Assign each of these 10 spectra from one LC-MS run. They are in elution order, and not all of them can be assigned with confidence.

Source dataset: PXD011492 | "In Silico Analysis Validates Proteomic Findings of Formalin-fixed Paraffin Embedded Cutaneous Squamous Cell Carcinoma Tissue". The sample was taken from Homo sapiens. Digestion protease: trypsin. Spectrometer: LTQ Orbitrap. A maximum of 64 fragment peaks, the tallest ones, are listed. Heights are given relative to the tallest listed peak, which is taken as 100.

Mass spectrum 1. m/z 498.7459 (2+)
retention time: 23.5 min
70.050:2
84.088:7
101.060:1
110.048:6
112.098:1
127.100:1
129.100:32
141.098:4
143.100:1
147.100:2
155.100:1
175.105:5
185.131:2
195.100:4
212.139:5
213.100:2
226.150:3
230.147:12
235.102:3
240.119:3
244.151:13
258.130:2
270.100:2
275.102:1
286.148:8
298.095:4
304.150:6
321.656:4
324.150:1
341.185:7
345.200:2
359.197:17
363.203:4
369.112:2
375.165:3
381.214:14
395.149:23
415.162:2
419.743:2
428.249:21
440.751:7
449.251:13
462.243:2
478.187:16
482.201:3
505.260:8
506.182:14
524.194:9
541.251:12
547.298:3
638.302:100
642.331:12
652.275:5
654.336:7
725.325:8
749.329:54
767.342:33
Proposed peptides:
- TKEPC(+57.02)HPK, probability 90%
Molecular formula: C42H69N13O13S; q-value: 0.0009; Order taken from the database: T1-K2, C5-K8
Labelled peaks:
129.100,y_1-H2O
212.139,b_2-H2O
230.147,b_2
270.100,int C(+57.02)H-CO
298.095,int C(+57.02)H
375.165,y_6-H2O 2+
541.251,y_4
638.302,y_5
749.329,y_6-H2O
767.342,y_6

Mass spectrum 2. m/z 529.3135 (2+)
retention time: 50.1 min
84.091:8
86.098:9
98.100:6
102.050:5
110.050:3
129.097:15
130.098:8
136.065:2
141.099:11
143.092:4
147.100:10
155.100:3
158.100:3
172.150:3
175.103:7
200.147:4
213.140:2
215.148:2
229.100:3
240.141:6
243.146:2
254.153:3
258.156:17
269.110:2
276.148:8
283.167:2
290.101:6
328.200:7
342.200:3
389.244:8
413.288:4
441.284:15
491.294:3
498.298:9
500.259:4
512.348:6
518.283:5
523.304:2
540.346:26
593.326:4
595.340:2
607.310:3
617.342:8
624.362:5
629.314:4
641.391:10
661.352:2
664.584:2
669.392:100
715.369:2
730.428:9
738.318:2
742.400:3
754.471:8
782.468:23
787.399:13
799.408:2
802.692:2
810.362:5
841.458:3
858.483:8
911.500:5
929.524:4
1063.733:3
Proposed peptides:
- GKAAILDLEK, probability 50%
Labelled peaks:
86.098,immonium L/I
328.200,b_4
342.200,int ILD
389.244,y_3
413.288,a_5
441.284,b_5
617.342,y_5
669.392,b_7
730.428,y_6
782.468,b_8

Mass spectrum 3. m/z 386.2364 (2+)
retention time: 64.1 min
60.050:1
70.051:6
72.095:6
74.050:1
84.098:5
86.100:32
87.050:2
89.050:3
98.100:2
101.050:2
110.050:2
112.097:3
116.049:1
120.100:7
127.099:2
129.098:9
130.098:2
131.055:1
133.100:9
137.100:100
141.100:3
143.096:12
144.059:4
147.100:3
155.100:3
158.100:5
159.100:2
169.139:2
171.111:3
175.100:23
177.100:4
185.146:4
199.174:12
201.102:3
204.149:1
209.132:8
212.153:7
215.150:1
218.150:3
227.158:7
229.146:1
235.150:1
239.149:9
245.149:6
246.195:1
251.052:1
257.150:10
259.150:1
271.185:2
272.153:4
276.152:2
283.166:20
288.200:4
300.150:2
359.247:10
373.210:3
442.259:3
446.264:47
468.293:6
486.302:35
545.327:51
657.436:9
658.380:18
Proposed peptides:
- IIDAALR, probability 30%
- LGELALR, probability 25%
Different peptides fit this precursor.
Labelled peaks for the leading candidate:
288.200,y_2
359.247,y_3
658.380,y_6

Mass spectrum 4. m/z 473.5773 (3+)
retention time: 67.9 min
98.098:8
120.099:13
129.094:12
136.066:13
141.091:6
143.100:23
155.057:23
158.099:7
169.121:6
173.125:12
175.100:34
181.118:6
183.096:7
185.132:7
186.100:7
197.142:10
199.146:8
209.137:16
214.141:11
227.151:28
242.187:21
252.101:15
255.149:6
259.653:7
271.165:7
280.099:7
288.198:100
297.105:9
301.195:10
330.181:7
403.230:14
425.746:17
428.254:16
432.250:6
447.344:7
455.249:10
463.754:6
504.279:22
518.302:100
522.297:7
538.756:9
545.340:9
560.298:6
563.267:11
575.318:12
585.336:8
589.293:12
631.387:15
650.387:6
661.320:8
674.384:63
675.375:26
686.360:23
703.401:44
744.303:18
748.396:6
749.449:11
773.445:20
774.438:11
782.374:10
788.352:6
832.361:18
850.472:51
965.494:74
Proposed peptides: not identified

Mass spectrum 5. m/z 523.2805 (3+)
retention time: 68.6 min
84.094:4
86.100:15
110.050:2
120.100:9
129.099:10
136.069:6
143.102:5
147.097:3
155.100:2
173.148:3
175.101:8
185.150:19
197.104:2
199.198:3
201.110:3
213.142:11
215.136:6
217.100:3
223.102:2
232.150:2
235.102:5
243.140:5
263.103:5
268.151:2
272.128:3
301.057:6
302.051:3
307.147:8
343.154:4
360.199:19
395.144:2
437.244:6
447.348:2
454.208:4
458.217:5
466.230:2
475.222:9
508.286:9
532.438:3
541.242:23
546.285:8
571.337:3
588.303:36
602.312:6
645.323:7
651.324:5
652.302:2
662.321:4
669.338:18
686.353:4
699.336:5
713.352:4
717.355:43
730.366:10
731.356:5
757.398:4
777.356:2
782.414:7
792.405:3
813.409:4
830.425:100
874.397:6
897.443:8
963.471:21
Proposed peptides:
- YSLIKGNFHAVYR, probability 90%
Molecular formula: C74H110N20O18; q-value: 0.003; Order taken from the database: Y1-I4, G6-N7, F8-H9, V11-R13
Labelled peaks:
223.102,a_2
437.244,y_3
508.286,y_4
546.285,y_9 2+
792.405,y_6
963.471,y_8
Likely interfering peptide: FDIKSFC(+57.02)K, 2+, precursor 522.76. Ions: y_3 454.208, y_4 541.242, y_6 782.414, y_7 897.443

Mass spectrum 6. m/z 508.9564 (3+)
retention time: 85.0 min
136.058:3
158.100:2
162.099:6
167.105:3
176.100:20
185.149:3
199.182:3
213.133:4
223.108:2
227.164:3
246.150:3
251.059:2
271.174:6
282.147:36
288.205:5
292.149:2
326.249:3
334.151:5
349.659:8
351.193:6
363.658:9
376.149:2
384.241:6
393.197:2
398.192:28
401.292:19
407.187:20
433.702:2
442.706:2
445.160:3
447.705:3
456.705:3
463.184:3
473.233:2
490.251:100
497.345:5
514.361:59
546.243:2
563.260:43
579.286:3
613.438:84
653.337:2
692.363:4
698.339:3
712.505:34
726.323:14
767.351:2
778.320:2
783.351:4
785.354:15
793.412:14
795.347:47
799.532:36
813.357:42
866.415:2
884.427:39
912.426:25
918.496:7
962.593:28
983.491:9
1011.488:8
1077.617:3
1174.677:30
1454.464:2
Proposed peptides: no reliable match

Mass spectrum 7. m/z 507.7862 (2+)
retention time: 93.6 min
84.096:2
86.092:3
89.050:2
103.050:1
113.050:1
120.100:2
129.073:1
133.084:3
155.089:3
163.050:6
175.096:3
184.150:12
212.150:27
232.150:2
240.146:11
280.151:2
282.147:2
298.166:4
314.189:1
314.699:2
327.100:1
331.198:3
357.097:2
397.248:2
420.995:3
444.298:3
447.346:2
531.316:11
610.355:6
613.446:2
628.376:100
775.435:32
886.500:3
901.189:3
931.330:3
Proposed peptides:
- VWTPVEKR, probability 55%
Labelled peaks:
314.699,y_5 2+
531.316,y_4
628.376,y_5

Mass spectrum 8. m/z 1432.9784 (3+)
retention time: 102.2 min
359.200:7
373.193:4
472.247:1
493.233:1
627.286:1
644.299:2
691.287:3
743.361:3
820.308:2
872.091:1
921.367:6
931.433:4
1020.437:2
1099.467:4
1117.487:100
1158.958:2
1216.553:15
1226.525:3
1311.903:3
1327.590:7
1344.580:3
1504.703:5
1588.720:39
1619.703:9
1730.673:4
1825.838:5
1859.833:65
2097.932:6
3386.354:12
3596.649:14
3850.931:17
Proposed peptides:
- VEYTPYEEGLHSVDVTYDGSPVPSSPFQVPVTEGC(+57.02)DPSR, probability 90%
Molecular formula: C189H278N46O67S; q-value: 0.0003; Order taken from the database: V1-T4, P5-V13, V15-D18, G19-V22, P23-S25, P26-Q28, G34-D36, P37-R39
Labelled peaks:
359.200,y_3
493.233,b_4
644.299,int PSSPFQ
691.287,y_6
820.308,y_7
921.367,y_8
1020.437,y_9
1099.467,y_10-H2O
1117.487,y_10
1216.553,y_11
1327.590,y_12-NH3
1504.703,b_13
1588.720,y_14
1619.703,b_14
1859.833,y_17
2097.932,b_18

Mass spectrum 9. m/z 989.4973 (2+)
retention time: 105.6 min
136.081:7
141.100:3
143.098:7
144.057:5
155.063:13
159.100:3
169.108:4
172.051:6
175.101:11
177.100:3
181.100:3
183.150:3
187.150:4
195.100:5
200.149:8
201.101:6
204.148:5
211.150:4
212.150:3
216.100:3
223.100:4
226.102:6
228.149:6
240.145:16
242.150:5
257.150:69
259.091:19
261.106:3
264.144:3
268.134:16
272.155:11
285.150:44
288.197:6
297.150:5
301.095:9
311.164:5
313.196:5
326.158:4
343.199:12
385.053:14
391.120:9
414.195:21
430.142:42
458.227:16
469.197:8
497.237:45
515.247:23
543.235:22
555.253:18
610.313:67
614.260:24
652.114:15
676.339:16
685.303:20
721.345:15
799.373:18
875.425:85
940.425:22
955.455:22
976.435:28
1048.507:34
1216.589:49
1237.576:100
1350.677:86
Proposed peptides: no reliable match

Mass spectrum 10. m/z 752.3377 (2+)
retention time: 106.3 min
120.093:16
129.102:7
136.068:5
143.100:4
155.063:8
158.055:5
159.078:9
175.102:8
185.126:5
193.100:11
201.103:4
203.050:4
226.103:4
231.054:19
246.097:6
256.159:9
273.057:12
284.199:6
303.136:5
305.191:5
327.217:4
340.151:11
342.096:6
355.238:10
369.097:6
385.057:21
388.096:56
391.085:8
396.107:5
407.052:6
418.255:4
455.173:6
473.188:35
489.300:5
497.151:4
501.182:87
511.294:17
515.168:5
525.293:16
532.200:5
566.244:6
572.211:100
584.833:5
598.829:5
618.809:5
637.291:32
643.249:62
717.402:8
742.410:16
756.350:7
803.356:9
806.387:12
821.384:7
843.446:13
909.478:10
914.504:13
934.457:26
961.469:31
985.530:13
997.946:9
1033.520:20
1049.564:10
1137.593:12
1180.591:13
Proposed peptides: unknown